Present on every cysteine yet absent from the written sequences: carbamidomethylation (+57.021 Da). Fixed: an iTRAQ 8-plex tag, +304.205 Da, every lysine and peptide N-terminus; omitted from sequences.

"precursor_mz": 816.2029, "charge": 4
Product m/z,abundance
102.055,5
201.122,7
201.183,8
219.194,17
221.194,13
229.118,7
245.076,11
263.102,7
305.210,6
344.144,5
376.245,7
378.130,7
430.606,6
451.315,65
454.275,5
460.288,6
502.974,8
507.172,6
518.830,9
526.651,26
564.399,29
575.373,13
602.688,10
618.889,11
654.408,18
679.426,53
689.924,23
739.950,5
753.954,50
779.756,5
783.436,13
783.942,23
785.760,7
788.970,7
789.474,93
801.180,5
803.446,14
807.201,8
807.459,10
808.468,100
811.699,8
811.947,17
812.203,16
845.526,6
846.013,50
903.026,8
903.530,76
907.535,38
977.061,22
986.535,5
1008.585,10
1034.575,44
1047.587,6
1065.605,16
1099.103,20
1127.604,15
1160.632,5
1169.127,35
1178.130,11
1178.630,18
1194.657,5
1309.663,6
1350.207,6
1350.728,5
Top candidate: ALKDLSAAQAIDFDEGTVEDLK
Reliability: near certain, 99%
Modifications: only the fixed ones; Elemental formula: C123[13C]21H237N34[15N]3O47; Calculated monoisotopic mass: 3260.7908 Da; Error: -2.5 ppm; Matched intensity: 80%; Backbone bonds with an ion: 19 of 21; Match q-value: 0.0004; Species: Phaeodactylum tricornutum; Neutral mass: 3260.782 Da
Explained peaks:
102.06  imm. E
201.12  int(LS)
229.12  int(DL)
245.08  int(DE)
263.10  int(DF)
305.21  whole tag
344.14  int(VED)
376.25  b1
378.13  int(DFD)
451.32  y1
454.28  y5^2+
507.17  int(DFDE)
518.83  b4^2+
564.40  y2
575.37  b5^2+
618.89  b6^2+
654.41  b7^2+
679.43  y3
689.92  b8^2+
753.95  b9^2+
789.47  b10^2+
808.47  y4
811.70  parent-H2O^4+
811.95  parent-NH3^4+
812.20  parent-NH3^4+ M+1
846.01  b11^2+
903.53  b12^2+
907.54  y5
977.06  b13^2+
1008.59  y6
1034.58  b14^2+
1047.59  y7-H2O
1065.61  y7
1099.10  b15^2+
1127.60  b16^2+
1169.13  b17-H2O^2+
1178.13  b17^2+
1178.63  b17^2+ M+1
1309.66  y9

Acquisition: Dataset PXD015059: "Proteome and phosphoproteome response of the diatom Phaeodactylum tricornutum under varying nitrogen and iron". Sampled organism(s): Phaeodactylum tricornutum. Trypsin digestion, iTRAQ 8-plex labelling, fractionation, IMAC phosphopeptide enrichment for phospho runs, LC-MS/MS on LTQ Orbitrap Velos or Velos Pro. The sample: material: cells. Digest: trypsin. Source instrument: LTQ Orbitrap Velos.